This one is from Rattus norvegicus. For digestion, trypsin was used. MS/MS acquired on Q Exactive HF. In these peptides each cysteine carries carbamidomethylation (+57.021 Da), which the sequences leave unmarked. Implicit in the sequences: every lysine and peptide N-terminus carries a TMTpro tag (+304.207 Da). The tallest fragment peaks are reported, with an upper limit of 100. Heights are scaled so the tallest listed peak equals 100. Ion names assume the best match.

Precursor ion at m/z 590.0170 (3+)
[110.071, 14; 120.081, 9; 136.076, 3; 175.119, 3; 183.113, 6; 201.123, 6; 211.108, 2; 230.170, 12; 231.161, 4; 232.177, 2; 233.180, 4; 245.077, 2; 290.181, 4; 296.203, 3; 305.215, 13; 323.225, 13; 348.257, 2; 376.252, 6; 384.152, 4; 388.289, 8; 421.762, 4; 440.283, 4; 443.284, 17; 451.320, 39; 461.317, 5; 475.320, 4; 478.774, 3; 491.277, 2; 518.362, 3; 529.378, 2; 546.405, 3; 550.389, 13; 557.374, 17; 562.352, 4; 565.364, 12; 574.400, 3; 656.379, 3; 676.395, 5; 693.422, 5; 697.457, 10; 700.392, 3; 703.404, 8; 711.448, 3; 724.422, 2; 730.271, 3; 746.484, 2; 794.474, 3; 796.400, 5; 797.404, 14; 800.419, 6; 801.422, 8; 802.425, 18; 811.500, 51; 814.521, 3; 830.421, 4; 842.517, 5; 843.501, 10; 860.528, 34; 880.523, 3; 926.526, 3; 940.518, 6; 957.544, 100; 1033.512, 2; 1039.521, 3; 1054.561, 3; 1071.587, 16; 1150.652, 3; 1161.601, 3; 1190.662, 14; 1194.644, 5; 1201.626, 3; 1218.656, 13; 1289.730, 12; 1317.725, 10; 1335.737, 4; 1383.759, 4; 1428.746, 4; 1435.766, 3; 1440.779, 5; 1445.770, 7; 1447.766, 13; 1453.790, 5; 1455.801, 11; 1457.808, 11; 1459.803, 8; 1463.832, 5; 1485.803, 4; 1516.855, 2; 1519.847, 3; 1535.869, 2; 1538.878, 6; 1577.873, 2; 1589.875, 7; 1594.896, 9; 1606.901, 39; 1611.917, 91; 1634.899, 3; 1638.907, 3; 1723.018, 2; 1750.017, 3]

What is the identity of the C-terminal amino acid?
Lysine (K).

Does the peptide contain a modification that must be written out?
Yes, it is modified: deamidation on N6.

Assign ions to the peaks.
451.320 y1; 550.389 y2; 697.457 y3; 811.500 y4; 926.526 y5; 1194.644 y8; 461.317 b1; 231.161 b1^2; 574.400 b2; 842.517 b5; 421.762 b5^2; 957.544 b6; 1071.587 b7; 1218.656 b8; 1317.725 b9; 794.474 y4-NH3; 557.374 b2-NH3; 711.448 b4-NH3; 940.518 b6-NH3; 1054.561 b7-NH3; 1201.626 b8-NH3; 546.405 a2; 814.521 a5; 1190.662 a8; 1289.730 a9; 384.152 int PGNN[Deamidated]; 120.081 imm F; 305.215 cleaved tag

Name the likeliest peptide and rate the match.
RIPGNN[Deamidated]NFVK
Match confidence: 99%